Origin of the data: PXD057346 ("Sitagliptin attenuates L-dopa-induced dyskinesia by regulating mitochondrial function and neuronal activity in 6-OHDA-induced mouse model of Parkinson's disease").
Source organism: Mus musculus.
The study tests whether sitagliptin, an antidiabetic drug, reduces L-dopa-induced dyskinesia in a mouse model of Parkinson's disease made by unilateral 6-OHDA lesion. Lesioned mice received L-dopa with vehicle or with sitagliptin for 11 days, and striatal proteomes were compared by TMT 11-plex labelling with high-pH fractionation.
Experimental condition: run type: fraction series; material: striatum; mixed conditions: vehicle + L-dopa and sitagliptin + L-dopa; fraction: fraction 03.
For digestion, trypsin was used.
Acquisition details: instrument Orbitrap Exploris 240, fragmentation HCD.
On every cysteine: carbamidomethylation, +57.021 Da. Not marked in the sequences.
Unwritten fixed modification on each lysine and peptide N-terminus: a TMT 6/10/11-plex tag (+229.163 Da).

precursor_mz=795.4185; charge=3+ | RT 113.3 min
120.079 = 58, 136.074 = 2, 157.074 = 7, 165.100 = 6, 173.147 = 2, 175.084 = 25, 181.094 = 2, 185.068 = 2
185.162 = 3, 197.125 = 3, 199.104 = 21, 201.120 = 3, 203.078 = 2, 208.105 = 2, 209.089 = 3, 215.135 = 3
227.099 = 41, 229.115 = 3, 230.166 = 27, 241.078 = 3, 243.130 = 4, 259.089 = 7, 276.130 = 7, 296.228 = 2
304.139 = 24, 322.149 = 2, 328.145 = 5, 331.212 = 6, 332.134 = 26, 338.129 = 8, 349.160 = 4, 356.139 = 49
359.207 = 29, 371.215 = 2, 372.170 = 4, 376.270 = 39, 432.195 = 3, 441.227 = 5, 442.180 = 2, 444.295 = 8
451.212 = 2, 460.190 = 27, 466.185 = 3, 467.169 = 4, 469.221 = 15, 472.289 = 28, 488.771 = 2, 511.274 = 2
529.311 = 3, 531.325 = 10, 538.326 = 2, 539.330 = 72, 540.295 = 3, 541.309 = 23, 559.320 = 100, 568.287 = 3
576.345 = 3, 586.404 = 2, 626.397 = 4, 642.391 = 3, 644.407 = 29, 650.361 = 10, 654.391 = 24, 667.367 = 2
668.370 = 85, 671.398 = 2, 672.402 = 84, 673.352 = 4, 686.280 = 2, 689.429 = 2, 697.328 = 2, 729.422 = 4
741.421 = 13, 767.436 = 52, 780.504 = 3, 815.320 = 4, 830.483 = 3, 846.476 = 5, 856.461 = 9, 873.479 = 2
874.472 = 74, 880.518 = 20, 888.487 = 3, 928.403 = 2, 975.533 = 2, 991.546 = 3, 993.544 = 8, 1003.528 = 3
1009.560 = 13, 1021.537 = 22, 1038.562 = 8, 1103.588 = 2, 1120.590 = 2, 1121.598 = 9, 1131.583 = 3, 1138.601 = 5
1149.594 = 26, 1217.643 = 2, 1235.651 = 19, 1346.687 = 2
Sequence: EISLW(+15.99)FQPEELVEYK
Estimated confidence: fairly high
Next best: nothing close
Mods: oxidation on W5
Mass error: -15.9 ppm
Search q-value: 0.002
Source protein: Nucleoside diphosphate kinase A (Nme1, P15532)
Measured neutral mass: 2383.234 Da
Ions assigned:
120.079,Imm-F
136.074,Imm-Y
199.104,PE-CO internal
201.120,IS internal
209.089,PE-H2O internal
215.135,EL-CO internal
227.099,PE internal
229.115,VE internal
230.166,intact tag
241.078,EE-H2O internal
243.130,EL internal
259.089,EE internal
276.130,FQ internal
331.212,a1
338.129,PEE-H2O internal
356.139,PEE internal
359.207,b1
372.170,EEL internal
376.270,y1
444.295,a2
469.221,PEEL internal
472.289,b2
531.325,a3
539.330,y2
541.309,b3-H2O
559.320,b3
568.287,PEELV internal
644.407,a4
650.361,y3-H2O
654.391,b4-H2O
668.370,y3
672.402,b4
673.352,y9-H2O(2+)
697.328,PEELVE internal
767.436,y4
846.476,a5
856.461,b5-H2O
874.472,b5
880.518,y5
991.546,y6-H2O
993.544,a6
1003.528,b6-H2O
1009.560,y6
1021.537,b6
1120.590,y7-H2O
1121.598,a7
1131.583,b7-H2O
1138.601,y7
1149.594,b7
1217.643,y8-H2O
1235.651,y8
1346.687,y9-NH3